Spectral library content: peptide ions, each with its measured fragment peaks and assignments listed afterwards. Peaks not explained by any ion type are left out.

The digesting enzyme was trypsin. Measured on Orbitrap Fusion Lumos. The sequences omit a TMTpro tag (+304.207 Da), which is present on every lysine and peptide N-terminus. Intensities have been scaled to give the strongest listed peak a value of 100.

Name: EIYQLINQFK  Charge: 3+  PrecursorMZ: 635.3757
136.075|23 imm. Y
227.174|2 int LI
228.134|2 int IN
243.108|6 int NQ
292.128|10 int YQ
305.213|6 cleaved tag
434.256|25 b1
451.318|63 y1
519.346|6 a2
529.329|2 b2-H2O
547.339|82 b2
580.374|2 y2-H2O
598.386|52 y2
682.406|5 a3
709.417|11 y3-NH3
710.402|52 b3
726.447|12 y3
810.465|10 a4
823.461|10 y4-NH3
838.460|100 b4
840.487|28 y4
923.551|3 a5
934.521|3 b5-NH3
936.540|4 y5-NH3
951.542|36 b5
953.572|3 y5
1064.629|5 b6
Certainty: confident

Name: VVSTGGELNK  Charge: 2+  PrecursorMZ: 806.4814
305.214|43 cleaved tag
376.289|28 a1
404.283|100 b1
451.320|42 y1
503.351|53 b2
565.367|31 y2
590.388|18 b3
678.451|25 y3
691.434|13 b4
748.457|9 b5
797.972|14 prec-NH3++
864.509|14 y5
921.540|30 y6
934.524|26 b7
1022.588|17 y7
1047.607|21 b8
1109.610|41 y8
1133.657|11 a9
1161.656|21 b9
1208.690|35 y9
Certainty: confident

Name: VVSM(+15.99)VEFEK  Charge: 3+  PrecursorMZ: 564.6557
120.080|19 imm. F
281.679|3 y2-H2O++
305.214|21 cleaved tag
376.287|8 a1
404.282|39 b1
451.319|100 y1
503.350|43 b2
562.353|10 y2-H2O
572.372|51 b3-H2O
580.361|39 y2
590.382|34 b3
673.419|14 b4-CH4SO
719.407|11 b4-H2O
727.430|49 y3
737.417|69 b4
772.485|4 b5-CH4SO
836.484|12 b5
838.464|8 y4-H2O
856.471|16 y4
901.534|5 b6-CH4SO
955.540|3 y5
965.530|12 b6
Certainty: confident

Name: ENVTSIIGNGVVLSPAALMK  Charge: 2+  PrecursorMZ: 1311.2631
305.214|18 cleaved tag
434.256|24 b1
451.320|60 y1
548.299|27 b2
582.358|64 y2
619.372|31 a3
647.368|46 b3
695.448|19 y3
748.413|44 b4
766.482|31 y4
817.435|24 b5-H2O
835.449|70 b5
930.515|21 b6-H2O
934.569|100 y6
948.529|63 b6
1021.596|40 y7
1061.609|72 b7
1118.630|18 b8
1134.680|31 y8
1232.683|19 b9
1233.739|28 y9
1289.703|27 b10
1388.769|18 b11
1389.776|19 b11 isotope
1487.840|18 b12
1560.920|22 y13
Certainty: confident